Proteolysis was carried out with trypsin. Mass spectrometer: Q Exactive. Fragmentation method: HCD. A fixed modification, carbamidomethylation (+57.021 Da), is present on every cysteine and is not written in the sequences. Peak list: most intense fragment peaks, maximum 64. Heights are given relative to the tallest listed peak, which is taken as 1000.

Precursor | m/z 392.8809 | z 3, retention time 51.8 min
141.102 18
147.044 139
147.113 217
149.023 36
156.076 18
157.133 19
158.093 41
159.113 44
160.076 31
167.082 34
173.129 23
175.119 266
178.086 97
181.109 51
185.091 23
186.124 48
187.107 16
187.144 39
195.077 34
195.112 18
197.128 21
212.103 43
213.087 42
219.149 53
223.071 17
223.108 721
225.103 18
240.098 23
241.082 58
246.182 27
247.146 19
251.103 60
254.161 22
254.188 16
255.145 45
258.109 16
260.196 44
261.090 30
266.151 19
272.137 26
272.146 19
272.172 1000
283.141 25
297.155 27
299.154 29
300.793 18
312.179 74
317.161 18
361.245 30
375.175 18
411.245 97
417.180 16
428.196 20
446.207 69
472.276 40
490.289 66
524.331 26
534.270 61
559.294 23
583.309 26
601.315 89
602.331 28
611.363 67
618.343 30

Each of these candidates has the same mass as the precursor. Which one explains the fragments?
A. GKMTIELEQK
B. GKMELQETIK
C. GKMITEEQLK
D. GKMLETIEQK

Result: B, GKMELQETIK. The counts of b and y ions that match are 4 for A, 9 for B, 5 for C and 5 for D.

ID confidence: firm
What each peak is:
147.113  y1
260.196  y2
361.245  y3
490.289  y4
618.343  y5
186.124  b2
317.161  b3
446.207  b4
559.294  b5
472.276  y4-H2O
601.315  y5-NH3
299.154  b3-H2O
428.196  b4-H2O